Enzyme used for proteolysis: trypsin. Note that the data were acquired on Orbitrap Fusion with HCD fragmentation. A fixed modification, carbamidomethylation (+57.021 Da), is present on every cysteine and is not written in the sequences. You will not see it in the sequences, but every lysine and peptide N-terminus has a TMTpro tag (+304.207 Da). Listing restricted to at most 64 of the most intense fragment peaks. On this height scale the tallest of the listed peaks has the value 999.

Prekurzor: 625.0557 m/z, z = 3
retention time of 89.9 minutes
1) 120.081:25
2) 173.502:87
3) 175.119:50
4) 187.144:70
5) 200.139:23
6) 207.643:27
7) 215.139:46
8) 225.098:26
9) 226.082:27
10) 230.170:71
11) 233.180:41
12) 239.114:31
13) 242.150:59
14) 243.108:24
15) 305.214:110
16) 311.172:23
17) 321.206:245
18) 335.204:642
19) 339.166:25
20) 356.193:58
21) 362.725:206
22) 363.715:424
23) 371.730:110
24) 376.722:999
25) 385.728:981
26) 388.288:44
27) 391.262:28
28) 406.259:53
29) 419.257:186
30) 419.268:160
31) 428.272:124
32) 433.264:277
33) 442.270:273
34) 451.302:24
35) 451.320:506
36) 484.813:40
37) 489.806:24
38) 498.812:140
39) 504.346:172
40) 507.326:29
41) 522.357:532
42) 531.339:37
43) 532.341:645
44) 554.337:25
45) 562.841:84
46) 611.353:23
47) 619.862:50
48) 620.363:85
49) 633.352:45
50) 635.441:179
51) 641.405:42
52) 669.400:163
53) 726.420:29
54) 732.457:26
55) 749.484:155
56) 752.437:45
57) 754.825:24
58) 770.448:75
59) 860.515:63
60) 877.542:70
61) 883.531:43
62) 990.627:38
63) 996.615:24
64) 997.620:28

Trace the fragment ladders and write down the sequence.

For the precursor at m/z 625.0557 in charge state 3+, the neutral mass is 1872.145 Da.

y ladder (C-terminus first), start = water + proton (19.018):
y1 451.320: +432.302 = K(+304.21)
y2 522.357: +71.037 = A
y3 635.441: +113.084 = L/I
y4 749.484: +114.043 = N
y5 877.542: +128.058 = Q
y6 990.627: +113.085 = L/I
MH+ - last y ion: 882.53 = residues left unassigned

The b series is read from the N-terminus and starts from a proton (1.007):
b1 419.257: +418.250 = N with the terminal +304.21
b2 532.341: +113.084 = L/I
b3 669.400: +137.059 = H
b4 770.448: +101.048 = T
b5 883.531: +113.083 = L/I
b6 996.615: +113.084 = L/I

Spectrum assigned to NIHTLLQNLAK (calc. 1872.144 Da). The steps do not tell L from I, so the letters chosen there are not shown by the ladders.

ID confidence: firm
What each peak is: 376.722 = b4-H2O^2, 385.728 = b4^2, 532.341 = b2, 335.204 = b3^2, 522.357 = y2, 451.320 = y1, 433.264 = b5-H2O^2, 442.270 = b5^2, 419.257 = b1, 635.441 = y3, 504.346 = a2, 669.400 = b3, 749.484 = y4, 498.812 = b6^2, 305.214 = cleaved tag, 562.841 = b7^2, 770.448 = b4, 877.542 = y5, 187.144 = int(TL-CO), 860.515 = y5-NH3, 242.150 = int(LQ), 356.193 = int(LQN), 619.862 = b8^2, 215.139 = int(TL), 752.437 = b4-H2O, 883.531 = b5, 641.405 = a3, 990.627 = y6, 239.114 = int(HT), 997.620 = b6 iso1, 391.262 = a1, 732.457 = y4-NH3, 996.615 = b6, 489.806 = b6-H2O^2, 243.108 = int(QN), 611.353 = b8-NH3^2